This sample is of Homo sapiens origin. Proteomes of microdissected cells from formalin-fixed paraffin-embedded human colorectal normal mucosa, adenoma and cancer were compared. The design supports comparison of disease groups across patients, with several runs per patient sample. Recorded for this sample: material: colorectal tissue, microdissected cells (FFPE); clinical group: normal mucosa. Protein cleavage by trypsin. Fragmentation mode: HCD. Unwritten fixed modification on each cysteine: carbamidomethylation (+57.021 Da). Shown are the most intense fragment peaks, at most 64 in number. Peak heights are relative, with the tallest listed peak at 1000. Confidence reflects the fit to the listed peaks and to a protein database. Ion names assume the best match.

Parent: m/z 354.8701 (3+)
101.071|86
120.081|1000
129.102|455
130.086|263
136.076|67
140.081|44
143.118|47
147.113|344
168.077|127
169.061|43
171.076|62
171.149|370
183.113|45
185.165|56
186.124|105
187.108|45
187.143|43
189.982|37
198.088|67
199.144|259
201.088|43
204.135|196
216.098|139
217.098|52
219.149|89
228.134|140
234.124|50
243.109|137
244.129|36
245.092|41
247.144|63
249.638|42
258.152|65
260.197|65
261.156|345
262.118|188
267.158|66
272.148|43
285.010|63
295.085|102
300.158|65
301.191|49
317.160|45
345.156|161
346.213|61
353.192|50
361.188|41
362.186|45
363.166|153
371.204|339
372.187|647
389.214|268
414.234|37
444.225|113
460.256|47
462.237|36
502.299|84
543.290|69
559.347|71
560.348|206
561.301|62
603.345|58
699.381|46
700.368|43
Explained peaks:
147.113: y1+
204.135: y2+
261.156: y3+
389.214: y4+
502.299: y5+
603.345: y6+
199.144: b2+
346.213: b3+
460.256: b4+
561.301: b5+
129.102: y1-H2O+
130.086: y1-NH3+
186.124: y2-H2O+
187.108: y2-NH3+
244.129: y3-NH3+
371.204: y4-H2O+
372.187: y4-NH3+
699.381: y7-H2O+
700.368: y7-NH3+
543.290: b5-H2O+
171.149: a2+
198.088: internal NT-H2O
216.098: internal NT
219.149: internal VF-CO
234.124: internal FN-CO
243.109: internal QGG
247.144: internal VF
262.118: internal FN
345.156: internal FNT-H2O
361.188: internal VFN
363.166: internal FNT
462.237: internal VFNT
101.071: immonium Q
120.081: immonium F
Call: VVFNTLQGGK - 99%
Molecular formula: C48H79N13O14; Calculated monoisotopic mass: 1061.5869 Da; Backbone bonds with an ion: 8 of 9; Protein match: Galectin-4 (LGALS4, P56470); Protein positions: 74-83; Protein's organism: Homo sapiens; Residues whose order the peaks leave open: none